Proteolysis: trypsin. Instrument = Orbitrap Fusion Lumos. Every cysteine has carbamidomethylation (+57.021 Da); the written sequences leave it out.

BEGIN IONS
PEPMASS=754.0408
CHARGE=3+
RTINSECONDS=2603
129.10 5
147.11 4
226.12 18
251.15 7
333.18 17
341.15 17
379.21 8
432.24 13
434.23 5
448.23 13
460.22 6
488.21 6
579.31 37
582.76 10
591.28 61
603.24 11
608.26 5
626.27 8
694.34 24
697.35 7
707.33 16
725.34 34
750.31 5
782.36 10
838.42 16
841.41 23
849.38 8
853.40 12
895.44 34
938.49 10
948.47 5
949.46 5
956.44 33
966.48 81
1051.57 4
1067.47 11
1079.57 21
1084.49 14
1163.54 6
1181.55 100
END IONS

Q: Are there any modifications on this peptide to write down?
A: Yes, the following: deamidation on N15.

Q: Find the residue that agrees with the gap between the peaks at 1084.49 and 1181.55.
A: The match is proline (P): gap 97.06, residue mass 97.05.

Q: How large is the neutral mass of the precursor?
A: 2259.101 Da. Working: subtract the proton mass 1.00728 from the m/z, then multiply by 3.

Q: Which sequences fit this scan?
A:
1. IHQCSVIGALPQDFN(+0.98)FVGEK - 0.99

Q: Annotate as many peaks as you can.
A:
  1181.55 y10
  966.48 b9
  591.28 y10^2
  579.31 y5
  725.34 b6
  895.44 b8
  956.44 y8
  694.34 y6
  841.41 y7
  1079.57 b10
  226.12 internal PQ
  333.18 y3
  341.15 internal PQD
  707.33 b6-H2O
  838.42 b7
  1084.49 y9
  432.24 y4
  448.23 b8^2
  603.24 internal PQDFN(+0.98)
  1067.47 y9-NH3
  582.76 y10-NH3^2
  938.49 a9
  626.27 b5
  379.21 b3
  697.35 a6
  251.15 b2
  1163.54 y10-H2O
  488.21 internal PQDF
  460.22 internal CSVI
  750.31 internal PQDFN(+0.98)F
  129.10 y1-H2O
  949.46 b9-NH3
  948.47 b9-H2O
  608.26 b5-H2O
  147.11 y1
  1051.57 a10

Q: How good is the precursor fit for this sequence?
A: Error in ppm: +0.5 (calculated m/z 754.0404).

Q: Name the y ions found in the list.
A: y1, y3, y4, y5, y6, y7, y8, y9 and y10.